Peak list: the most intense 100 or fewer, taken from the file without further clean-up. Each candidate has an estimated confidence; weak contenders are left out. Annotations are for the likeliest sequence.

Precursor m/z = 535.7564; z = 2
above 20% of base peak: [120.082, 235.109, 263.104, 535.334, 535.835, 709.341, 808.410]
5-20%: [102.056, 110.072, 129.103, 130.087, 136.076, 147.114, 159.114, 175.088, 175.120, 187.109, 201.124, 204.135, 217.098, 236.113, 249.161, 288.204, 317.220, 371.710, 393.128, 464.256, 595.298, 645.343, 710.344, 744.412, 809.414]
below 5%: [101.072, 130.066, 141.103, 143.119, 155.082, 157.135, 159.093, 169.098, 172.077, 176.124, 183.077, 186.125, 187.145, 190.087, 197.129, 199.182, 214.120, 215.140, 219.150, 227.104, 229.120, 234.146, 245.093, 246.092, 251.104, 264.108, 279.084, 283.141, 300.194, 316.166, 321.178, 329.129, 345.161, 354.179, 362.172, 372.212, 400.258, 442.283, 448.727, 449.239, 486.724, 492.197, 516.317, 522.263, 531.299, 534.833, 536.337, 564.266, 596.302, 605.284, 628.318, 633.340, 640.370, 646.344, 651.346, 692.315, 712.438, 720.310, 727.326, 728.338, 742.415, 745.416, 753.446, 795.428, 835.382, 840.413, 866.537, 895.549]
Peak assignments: 120.082 is immonium F, 129.103 is y1-18, 130.087 is y1-17, 147.114 is y1, 186.125 is y2-18, 187.109 is y2-17, 204.135 is y2, 214.120 is internal VN, 235.109 is a2, 236.113 is a2 iso1, 245.093 is b2-18, 246.092 is internal NM, 263.104 is b2, 264.108 is b2 iso1, 279.084 is internal MM(+15.99), 300.194 is y3-17, 317.220 is y3, 345.161 is internal VNM, 362.172 is b3, 393.128 is internal NMM(+15.99), 400.258 is y4-64, 464.256 is y4, 492.197 is internal VNMM(+15.99), 531.299 is y5-64, 595.298 is y5, 596.302 is y5 iso1, 645.343 is y6-64, 646.344 is y6-64 iso1, 692.315 is y6-17, 709.341 is y6, 710.344 is y6 iso1, 744.412 is y7-64, 745.416 is y7-64 iso1, 808.410 is y7, 809.414 is y7 iso1
Interpretation: DFVNMM(+15.99)LGK
Reliability: fairly confident
Molecular formula: C46H75N11O14S2
Calculated monoisotopic mass: 1069.4936 Da
Precursor error: +4.3 ppm
Protein match: Allograft inflammatory factor 1-like (AIF1L, Q9BQI0)
Protein's organism: Homo sapiens
Precursor neutral mass: 1069.498 Da
Stretches of unproven order: D1-F2

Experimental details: Taxonomy: Homo sapiens. Recorded for this sample: material: saliva; clinical group: healthy. The sample was digested using trypsin. Note that fragmentation was by HCD.